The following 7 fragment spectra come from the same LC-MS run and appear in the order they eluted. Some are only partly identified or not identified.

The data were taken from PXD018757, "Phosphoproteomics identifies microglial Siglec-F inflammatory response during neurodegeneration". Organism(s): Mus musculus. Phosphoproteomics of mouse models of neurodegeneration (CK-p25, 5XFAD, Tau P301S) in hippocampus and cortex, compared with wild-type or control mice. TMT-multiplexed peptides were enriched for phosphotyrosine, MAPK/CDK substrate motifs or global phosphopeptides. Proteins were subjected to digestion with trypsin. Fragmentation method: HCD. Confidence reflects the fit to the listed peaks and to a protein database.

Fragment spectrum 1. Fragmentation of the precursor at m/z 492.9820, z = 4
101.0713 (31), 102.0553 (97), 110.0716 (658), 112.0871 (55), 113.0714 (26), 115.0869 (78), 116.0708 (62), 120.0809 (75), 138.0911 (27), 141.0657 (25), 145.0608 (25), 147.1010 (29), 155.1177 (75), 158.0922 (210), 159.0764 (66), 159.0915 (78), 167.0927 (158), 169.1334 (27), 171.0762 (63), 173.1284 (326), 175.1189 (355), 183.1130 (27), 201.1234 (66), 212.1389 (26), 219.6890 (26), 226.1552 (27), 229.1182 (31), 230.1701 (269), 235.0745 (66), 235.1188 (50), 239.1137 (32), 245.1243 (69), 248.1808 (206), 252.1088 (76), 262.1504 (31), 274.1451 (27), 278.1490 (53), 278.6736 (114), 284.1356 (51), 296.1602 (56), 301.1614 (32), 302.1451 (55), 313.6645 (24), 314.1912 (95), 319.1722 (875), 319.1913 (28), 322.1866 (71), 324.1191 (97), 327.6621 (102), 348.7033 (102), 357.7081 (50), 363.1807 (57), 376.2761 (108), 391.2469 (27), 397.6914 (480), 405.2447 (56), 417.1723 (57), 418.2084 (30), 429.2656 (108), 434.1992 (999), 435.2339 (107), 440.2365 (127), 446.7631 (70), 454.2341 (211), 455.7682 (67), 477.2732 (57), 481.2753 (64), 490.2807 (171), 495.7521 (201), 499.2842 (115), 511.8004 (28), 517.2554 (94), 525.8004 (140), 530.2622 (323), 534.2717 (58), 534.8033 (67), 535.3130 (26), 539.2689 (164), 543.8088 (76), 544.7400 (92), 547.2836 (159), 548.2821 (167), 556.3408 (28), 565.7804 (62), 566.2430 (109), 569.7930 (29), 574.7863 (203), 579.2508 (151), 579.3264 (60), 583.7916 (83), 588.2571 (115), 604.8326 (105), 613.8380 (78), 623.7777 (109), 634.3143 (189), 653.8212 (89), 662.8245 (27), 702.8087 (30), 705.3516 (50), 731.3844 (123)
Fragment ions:
- 112.09: immonium R-NH3
- 141.07: internal-SA-H2O
- 145.06: internal-GS
- 158.09: y1-NH3
- 159.08: internal-SA
- 173.13: internal-SI-CO
- 175.12: y1
- 183.11: internal-SI-H2O
- 201.12: internal-SI
- 229.12: internal-ID
- 230.17: cleaved tag
- 245.12: y2-NH3
- 262.15: y2
- 274.15: y5++
- 278.67: b3-H3PO4++
- 301.16: y3-H2O
- 302.15: y3-NH3
- 314.19: b4-H3PO4++
- 319.17: y3
- 327.66: b3++
- 363.18: b4++
- 397.69: b5-H3PO4++
- 417.17: y4-NH3
- 434.20: y4
- 454.23: b6-H3PO4++
- 530.26: y5-NH3
- 544.74: b7-H2O++
- 547.28: y5
- 556.34: b3-H3PO4
- 583.79: b9-H3PO4++
- 588.26: b8-H2O++
- 623.78: b9-H2O++
- 634.31: y6
- 662.82: b11-H3PO4++
- 702.81: b11-H2O++
- 705.35: y7
Peptide call: (tmt)-S(ph)RTAS(ph)LTSAASIDGSR
Confidence: 70%
Could also be: (tmt)-SRT(ph)AS(ph)LTSAASIDGSR, probability 20%
The peaks do not settle the modification site.
Species: Mus musculus

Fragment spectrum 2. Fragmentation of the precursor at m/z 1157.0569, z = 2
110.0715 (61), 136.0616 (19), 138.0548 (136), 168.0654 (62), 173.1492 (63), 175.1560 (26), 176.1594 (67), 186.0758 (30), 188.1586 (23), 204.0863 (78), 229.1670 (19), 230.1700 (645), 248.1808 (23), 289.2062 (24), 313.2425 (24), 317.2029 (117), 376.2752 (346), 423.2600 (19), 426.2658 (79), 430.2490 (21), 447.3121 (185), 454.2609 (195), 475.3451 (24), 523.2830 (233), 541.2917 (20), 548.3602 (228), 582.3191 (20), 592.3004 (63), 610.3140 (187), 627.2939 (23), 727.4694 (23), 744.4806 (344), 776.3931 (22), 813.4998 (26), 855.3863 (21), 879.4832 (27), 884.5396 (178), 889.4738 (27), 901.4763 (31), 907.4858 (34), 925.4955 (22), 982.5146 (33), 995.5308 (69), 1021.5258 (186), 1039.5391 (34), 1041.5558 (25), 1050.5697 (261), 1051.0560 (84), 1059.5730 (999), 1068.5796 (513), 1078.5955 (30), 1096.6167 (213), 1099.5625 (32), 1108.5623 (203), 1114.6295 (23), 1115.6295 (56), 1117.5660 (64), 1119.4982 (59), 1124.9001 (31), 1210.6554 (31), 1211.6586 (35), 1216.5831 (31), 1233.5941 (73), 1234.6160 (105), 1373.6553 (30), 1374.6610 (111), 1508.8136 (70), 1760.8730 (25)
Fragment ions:
- 110.07: immonium H
- 230.17: cleaved tag
- 289.21: a1
- 317.20: b1
- 376.28: y1
- 426.27: a2
- 447.31: y2
- 454.26: b2
- 523.28: b3-H2O
- 541.29: b3
- 548.36: y3
- 610.31: b4-H3PO4
- 744.48: y5
- 813.50: y6-H3PO4
- 884.54: y7-H3PO4
- 907.49: b7-H3PO4
- 982.51: y7
- 1021.53: b8-H3PO4
- 1096.62: y9-H3PO4
- 1119.50: b8
- 1210.66: y10-H3PO4
- 1211.66: y10-H3PO4 13C
- 1233.59: b10-H3PO4
Peptide call: (tmt)-SHSS(ph)PSLNPDAS(ph)PVTAK(tmt)
Confidence: 85%
Could also be: (tmt)-SHSSPS(ph)LNPDAS(ph)PVTAK(tmt), probability 10%
The peaks do not settle the modification site.
Error: +5.9 ppm; Species: Mus musculus

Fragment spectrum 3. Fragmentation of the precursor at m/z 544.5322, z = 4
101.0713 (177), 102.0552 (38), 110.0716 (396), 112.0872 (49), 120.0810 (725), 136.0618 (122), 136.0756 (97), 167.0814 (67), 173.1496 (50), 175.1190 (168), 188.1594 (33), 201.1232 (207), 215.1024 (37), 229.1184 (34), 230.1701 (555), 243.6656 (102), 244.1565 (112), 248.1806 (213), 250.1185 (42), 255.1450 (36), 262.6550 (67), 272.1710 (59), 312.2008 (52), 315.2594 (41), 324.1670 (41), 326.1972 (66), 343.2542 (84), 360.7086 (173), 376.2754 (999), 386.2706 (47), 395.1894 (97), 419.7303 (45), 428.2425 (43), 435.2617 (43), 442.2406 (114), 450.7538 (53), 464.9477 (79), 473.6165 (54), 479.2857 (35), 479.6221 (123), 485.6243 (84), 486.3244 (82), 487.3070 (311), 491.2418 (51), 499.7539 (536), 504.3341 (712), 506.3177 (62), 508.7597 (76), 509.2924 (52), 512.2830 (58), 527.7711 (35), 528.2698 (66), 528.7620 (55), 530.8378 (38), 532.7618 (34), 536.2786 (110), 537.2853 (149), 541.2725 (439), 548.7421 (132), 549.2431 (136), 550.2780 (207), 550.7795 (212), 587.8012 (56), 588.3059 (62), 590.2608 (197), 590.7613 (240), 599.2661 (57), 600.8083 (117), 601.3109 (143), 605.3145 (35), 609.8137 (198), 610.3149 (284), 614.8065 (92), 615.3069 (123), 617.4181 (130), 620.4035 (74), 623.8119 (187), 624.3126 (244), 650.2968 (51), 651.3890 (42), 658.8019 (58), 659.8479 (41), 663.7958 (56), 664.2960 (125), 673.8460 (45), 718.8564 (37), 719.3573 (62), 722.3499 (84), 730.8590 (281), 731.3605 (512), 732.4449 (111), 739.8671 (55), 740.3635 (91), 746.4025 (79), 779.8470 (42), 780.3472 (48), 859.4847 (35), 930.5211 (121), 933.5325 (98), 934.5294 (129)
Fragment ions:
- 101.07: immonium Q
- 110.07: immonium H
- 112.09: immonium R-NH3
- 120.08: immonium F
- 136.08: immonium Y
- 201.12: internal-DL-CO
- 215.10: internal-VD
- 229.12: internal-DL
- 230.17: cleaved tag
- 244.16: y2-NH3++
- 326.20: b3++
- 360.71: b4-H3PO4++
- 376.28: y1
- 386.27: b1
- 442.24: b5-H3PO4++
- 486.32: y2-H2O
- 487.31: y2-NH3
- 499.75: b6-H3PO4++
- 504.33: y2
- 548.74: b6++
- 549.24: b6++ 13C
- 550.28: b7-H3PO4++
- 550.78: b7-H3PO4++ 13C
- 590.26: b7-H2O++
- 590.76: b7-H2O++ 13C
- 599.27: b7++
- 617.42: y3
- 623.81: b8-H3PO4++
- 624.31: b8-H3PO4++ 13C
- 651.39: b3
- 663.80: b8-H2O++
- 730.86: b10-H3PO4++
- 732.44: y4
- 779.85: b10++
- 780.35: b10++ 13C
Peptide call: (tmt)-RQHS(ph)YDTFVDLQK(tmt)
Confidence: 99%
Could also be: none
Error: +3.2 ppm; Species: Mus musculus

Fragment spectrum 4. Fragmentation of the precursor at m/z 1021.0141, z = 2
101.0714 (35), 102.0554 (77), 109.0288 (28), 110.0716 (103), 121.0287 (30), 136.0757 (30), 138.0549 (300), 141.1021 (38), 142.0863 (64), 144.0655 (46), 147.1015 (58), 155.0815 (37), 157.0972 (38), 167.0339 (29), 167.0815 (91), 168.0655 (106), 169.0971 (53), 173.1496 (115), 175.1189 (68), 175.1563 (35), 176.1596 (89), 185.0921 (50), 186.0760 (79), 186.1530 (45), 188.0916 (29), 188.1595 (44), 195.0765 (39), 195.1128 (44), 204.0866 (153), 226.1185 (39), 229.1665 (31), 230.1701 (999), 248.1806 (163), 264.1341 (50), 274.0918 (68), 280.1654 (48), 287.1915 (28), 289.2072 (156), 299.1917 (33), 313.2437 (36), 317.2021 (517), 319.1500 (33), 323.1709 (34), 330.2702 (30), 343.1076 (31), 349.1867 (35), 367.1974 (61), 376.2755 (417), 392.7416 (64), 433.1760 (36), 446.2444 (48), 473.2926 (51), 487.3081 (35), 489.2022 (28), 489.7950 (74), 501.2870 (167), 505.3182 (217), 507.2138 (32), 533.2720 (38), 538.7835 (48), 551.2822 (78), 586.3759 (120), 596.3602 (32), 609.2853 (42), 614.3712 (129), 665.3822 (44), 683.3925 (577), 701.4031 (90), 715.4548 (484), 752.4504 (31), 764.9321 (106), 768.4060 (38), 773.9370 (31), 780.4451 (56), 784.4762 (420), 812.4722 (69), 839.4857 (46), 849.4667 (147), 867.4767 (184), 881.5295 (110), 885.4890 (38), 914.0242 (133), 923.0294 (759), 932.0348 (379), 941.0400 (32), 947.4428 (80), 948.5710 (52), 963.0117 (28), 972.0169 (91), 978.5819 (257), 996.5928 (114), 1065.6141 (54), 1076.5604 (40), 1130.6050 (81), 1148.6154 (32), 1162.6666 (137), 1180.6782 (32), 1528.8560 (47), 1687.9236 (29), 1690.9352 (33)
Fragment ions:
- 102.06: immonium E
- 230.17: cleaved tag
- 289.21: a1
- 317.20: b1
- 376.28: y1
- 473.29: a3
- 487.31: y2-H2O
- 489.80: y7-H3PO4++
- 501.29: b3
- 505.32: y2
- 538.78: y7++
- 586.38: a4
- 596.36: b4-H2O
- 614.37: b4
- 683.39: b5-H3PO4
- 715.45: y4
- 780.45: b6-H3PO4
- 784.48: y5-H3PO4
- 867.48: b7-H3PO4
- 881.53: y6-H3PO4
- 947.44: b7-H2O
- 972.02: precursor-H3PO4++
- 978.58: y7-H3PO4
- 1065.61: y8-H3PO4
- 1076.56: y7
- 1162.67: y9-H3PO4
Peptide call: (tmt)-SPSLS(ph)PSPPS(ph)PIEK(tmt)
Confidence: 99%
Could also be: none
Error: +7.3 ppm; Species: Mus musculus

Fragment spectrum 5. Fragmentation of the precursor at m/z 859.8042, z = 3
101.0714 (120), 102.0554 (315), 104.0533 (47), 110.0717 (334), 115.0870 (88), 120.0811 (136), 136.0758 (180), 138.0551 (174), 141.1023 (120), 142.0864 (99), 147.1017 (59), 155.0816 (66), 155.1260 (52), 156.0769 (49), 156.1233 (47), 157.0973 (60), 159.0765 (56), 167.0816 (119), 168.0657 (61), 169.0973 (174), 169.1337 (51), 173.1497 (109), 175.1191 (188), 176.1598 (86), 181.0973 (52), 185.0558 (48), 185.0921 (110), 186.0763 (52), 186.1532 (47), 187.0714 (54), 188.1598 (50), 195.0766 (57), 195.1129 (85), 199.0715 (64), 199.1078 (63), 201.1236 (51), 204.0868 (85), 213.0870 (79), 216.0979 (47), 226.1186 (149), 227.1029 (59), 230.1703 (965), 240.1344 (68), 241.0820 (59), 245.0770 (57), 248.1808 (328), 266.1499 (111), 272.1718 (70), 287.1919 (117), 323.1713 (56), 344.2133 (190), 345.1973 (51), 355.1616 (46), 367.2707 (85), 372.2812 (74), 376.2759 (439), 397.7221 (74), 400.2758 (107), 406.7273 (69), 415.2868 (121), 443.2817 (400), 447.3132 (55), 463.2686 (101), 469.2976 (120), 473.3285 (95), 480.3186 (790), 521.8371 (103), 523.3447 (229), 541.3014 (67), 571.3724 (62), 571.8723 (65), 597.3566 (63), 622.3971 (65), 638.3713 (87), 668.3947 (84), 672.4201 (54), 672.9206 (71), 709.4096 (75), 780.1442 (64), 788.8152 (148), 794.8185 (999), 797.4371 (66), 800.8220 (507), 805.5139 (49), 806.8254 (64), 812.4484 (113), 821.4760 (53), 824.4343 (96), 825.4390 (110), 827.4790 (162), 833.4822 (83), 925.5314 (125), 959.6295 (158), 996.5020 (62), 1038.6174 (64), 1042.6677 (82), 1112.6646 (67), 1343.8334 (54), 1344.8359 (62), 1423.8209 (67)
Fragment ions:
- 101.07: immonium Q
- 102.06: immonium E
- 230.17: cleaved tag
- 287.19: b1
- 367.27: y2++
- 372.28: a2
- 376.28: y1
- 400.28: b2
- 469.30: b3-H3PO4
- 480.32: y4++
- 521.84: y5-H3PO4++
- 571.37: y6-H3PO4++
- 571.87: y6-H3PO4++ 13C
- 597.36: b4-H3PO4
- 672.42: y8-H3PO4++
- 672.92: y8-H3PO4++ 13C
- 812.45: b6-H3PO4
- 925.53: b7-H3PO4
- 959.63: y4
- 1038.62: b8-H3PO4
- 1042.67: y5-H3PO4
- 1343.83: y8-H3PO4
- 1344.84: y8-H3PO4 13C
Peptide call: (tmt)-GIS(ph)QTNLITTVT(ph)PEK(tmt)K(tmt)
Confidence: 80%
Could also be: (tmt)-GISQT(ph)NLITTVT(ph)PEK(tmt)K(tmt), probability 20%
The peaks do not settle the modification site.

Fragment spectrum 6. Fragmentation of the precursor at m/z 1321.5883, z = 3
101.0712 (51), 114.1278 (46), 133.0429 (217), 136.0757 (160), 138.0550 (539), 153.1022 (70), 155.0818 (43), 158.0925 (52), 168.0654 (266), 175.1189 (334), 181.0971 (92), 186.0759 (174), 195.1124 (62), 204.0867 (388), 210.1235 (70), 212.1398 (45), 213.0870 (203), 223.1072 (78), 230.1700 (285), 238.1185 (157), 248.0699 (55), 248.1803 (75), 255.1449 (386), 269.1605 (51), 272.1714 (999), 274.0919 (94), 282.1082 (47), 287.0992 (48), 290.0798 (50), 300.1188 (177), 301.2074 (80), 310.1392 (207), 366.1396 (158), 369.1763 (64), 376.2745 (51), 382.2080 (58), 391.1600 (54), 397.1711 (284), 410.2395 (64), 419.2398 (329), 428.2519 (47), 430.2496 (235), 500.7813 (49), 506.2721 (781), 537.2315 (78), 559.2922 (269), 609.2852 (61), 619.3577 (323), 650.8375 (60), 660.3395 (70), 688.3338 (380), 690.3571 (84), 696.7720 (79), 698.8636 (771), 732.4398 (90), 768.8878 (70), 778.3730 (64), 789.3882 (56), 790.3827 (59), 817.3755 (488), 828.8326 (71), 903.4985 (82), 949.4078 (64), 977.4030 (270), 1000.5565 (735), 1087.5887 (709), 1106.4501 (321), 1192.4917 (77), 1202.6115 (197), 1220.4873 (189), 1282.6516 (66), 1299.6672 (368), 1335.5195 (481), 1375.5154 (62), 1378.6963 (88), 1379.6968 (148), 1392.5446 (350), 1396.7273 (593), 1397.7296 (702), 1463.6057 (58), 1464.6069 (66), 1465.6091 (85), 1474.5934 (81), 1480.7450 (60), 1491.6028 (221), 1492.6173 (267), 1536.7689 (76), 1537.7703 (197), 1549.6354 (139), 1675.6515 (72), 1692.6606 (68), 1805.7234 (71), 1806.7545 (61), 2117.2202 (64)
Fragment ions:
- 133.04: immonium C(cam)
- 136.08: immonium Y
- 155.08: internal-PG
- 158.09: y1-NH3
- 175.12: y1
- 195.11: internal-PP
- 210.12: y3++
- 213.09: internal-PD
- 230.17: cleaved tag
- 255.14: y2-NH3
- 272.17: y2
- 282.11: internal-PDS-H2O
- 287.10: internal-NDG
- 290.08: internal-EC(cam)
- 300.12: internal-PDS
- 301.21: b1
- 310.14: internal-PPD
- 382.21: internal-PGNL
- 397.17: internal-PPDS
- 419.24: y3
- 428.25: internal-NLLS
- 430.25: b2
- 500.78: y9++
- 506.27: y4
- 559.29: b3
- 619.36: y5
- 660.34: a4
- 688.33: b4
- 690.36: y13-NH3++
- 698.86: y13++
- 732.44: y6
- 768.89: y15-H2O++
- 817.38: b5
- 903.50: y8
- 949.41: a6
- 977.40: b6
- 1000.56: y9
- 1087.59: y10
- 1106.45: b7
- 1192.49: a8
- 1202.61: y11
- 1220.49: b8
- 1282.65: y12-NH3
- 1299.67: y12
- 1335.52: b9
- 1375.52: b10-NH3
- 1379.70: y13-NH3
- 1392.54: b10
- 1396.73: y13
- 1397.73: y13 13C
- 1463.61: a11
- 1464.61: a11 13C
- 1465.61: a11 13C2
- 1474.59: b11-NH3
- 1480.75: y14-NH3
- 1491.60: b11
- 1492.62: b11 13C
- 1536.77: y15-H2O
- 1537.77: y15-NH3
- 1675.65: b14-NH3
Peptide call: (tmt)-AEEEEC(cam)ENDGVGGSLLC(cam)S(ph)YGTPPDSPGNLLSFPR
Confidence: 45%
Could also be: (tmt)-AEEEEC(cam)ENDGVGGS(ph)LLC(cam)SYGTPPDSPGNLLSFPR, probability 30%; (tmt)-AEEEEC(cam)ENDGVGGSLLC(cam)SYGT(ph)PPDSPGNLLSFPR, probability 20%
The peaks do not settle the modification site.
Species: Mus musculus

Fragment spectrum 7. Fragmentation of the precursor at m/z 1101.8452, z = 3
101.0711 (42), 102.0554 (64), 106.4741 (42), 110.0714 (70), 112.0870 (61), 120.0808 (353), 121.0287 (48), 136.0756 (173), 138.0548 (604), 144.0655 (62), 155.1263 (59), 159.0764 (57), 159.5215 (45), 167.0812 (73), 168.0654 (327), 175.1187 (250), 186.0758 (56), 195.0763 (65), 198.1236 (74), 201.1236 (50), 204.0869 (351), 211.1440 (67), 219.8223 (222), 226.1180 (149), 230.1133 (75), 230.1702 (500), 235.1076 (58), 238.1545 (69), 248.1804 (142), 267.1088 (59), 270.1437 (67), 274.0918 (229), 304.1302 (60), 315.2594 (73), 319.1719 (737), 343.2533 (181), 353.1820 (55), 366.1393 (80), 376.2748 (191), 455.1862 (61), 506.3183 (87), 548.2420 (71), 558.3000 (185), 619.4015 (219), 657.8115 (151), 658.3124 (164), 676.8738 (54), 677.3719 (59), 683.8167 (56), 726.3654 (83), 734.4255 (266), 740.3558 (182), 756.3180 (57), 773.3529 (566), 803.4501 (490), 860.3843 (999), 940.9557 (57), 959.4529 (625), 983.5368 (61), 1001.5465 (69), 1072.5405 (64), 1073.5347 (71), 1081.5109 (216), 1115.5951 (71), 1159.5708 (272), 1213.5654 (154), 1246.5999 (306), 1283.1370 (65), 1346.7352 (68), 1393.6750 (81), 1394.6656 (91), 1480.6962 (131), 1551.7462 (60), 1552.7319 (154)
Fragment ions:
- 101.07: immonium Q
- 112.09: immonium R-NH3
- 120.08: immonium F
- 136.08: immonium Y
- 159.08: internal-AS
- 175.12: y1
- 198.12: internal-PQ-CO
- 201.12: internal-SI
- 226.12: internal-PQ
- 230.11: internal-AAS
- 230.17: cleaved tag
- 235.11: internal-SF
- 315.26: a1
- 319.17: y3
- 343.25: b1
- 455.19: internal-PQGGD
- 506.32: b2
- 548.24: y6
- 619.40: b3
- 734.43: b4
- 756.32: y8-NH3
- 773.35: y8
- 803.45: b5-H3PO4
- 860.38: y9
- 959.45: y10
- 1001.55: b7-H3PO4
- 1072.54: y11
- 1073.53: y11 13C
- 1081.51: b7-H2O
- 1115.60: b8-H3PO4
- 1159.57: y12
- 1213.57: b8
- 1246.60: y13
- 1393.68: y14
- 1480.70: y15
- 1551.75: y16
Peptide call: (tmt)-IYIDS(ph)PTNTSIS(ph)AASFSSLVSPQGGDGSR
Confidence: 55%
Could also be: (tmt)-IYIDS(ph)PTNTS(ph)ISAASFSSLVSPQGGDGSR, probability 40%
The peaks do not settle the modification site.
Species: Mus musculus